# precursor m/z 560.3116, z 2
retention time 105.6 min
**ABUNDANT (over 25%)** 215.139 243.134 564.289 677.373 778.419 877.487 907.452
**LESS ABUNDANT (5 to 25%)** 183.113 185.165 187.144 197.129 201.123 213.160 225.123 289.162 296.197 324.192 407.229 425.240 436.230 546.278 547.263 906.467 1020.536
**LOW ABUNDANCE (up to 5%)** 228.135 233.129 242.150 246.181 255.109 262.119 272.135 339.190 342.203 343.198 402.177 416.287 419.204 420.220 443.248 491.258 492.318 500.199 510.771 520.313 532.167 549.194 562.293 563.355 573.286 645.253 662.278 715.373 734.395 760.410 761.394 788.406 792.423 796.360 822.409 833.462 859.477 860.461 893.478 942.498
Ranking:
- EIVTIQFNR [confident, 99%]
Chemical formula: C50H82N14O15 | Precursor error: +0.2 ppm | Share of listed intensity explained: 74% | Bond coverage: 6 of 8 | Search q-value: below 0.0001 | Protein: Probable chaperone protein ClpB 1 (clpB1, Q8KG79) | Protein's organism: Chlorobaculum tepidum
Assigned peaks:
ion	m/z
y6	778.419
a2	215.139
y7	877.487
y4	564.289
y5	677.373
b2	243.134
y3	436.230
b4-18	425.240
y4-17	547.263
internal VT	201.123
b2-18	225.123
b3-18	324.192
internal VT-18	183.113
y2	289.162
y4-18	546.278
y6-17	761.394
y2-17	272.135
internal IQ	242.150
y3-17	419.204
y7-18	859.477
b3	342.203
internal TIQ	343.198
y7-17	860.461
b4	443.248
y6-18	760.410
internal FN	262.119
y5^2+	339.190
Another precursor seems to contribute: VLNDNFGIVK, 2+, precursor 559.81. Ions: b2 213.160, y2 246.181, y4 416.287, y5 563.355, y7 792.423, y8 906.467

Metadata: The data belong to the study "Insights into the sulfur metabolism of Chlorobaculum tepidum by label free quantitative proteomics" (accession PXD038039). Material from Chlorobaculum tepidum TLS was analysed. Conditions of this sample: material: whole cell lysate; time: 40 hours post incubation. The peptides come from proteins digested with trypsin. Fragmentation technique: HCD.